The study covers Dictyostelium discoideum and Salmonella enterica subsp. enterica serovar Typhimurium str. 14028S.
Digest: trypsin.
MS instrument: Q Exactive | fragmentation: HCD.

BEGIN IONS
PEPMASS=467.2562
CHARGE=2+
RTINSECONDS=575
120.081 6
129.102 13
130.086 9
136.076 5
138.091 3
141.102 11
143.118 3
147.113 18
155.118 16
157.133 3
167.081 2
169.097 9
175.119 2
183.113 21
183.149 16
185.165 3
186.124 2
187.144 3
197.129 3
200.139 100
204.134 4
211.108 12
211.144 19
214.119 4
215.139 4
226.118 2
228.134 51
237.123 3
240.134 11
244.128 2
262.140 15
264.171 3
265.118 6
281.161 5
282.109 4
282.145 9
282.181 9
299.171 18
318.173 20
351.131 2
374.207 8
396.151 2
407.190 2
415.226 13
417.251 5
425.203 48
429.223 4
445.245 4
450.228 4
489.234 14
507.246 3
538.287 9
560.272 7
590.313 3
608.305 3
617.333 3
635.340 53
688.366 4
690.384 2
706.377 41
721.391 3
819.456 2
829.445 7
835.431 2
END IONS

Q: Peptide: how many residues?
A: Residues: 8.

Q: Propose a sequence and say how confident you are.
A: NLAPIYDK
Conf.: very high

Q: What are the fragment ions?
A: y1-18 at 129.10; y1-17 at 130.09; imm(Y) at 136.08; internal AP-28 at 141.10; y1 at 147.11; internal AP at 169.10; internal PI-28 at 183.15; a2 at 200.14; b2-17 at 211.11; internal PI at 211.14; b2 at 228.13; y2-18 at 244.13; y2 at 262.14; b3-18 at 281.16; b3-17 at 282.15; internal LAP at 282.18; b3 at 299.17; y5^2 at 318.17; internal PIY at 374.21; y3-18 at 407.19; y3 at 425.20; internal APIY at 445.25; internal PIYD at 489.23; y4 at 538.29; y5-18 at 617.33; y5 at 635.34; y6-18 at 688.37; y6 at 706.38; y7 at 819.46

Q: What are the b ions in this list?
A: b2 and b3.

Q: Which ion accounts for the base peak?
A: The identity of the m/z 200.139 peak is a2: the first 2 residues (NL), charge 1+, minus CO.

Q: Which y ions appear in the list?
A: y1, y2, y3, y4, y5, y6 and y7.

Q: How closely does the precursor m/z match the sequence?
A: By calculation the m/z is 467.2556, which means an error of +1.2 ppm.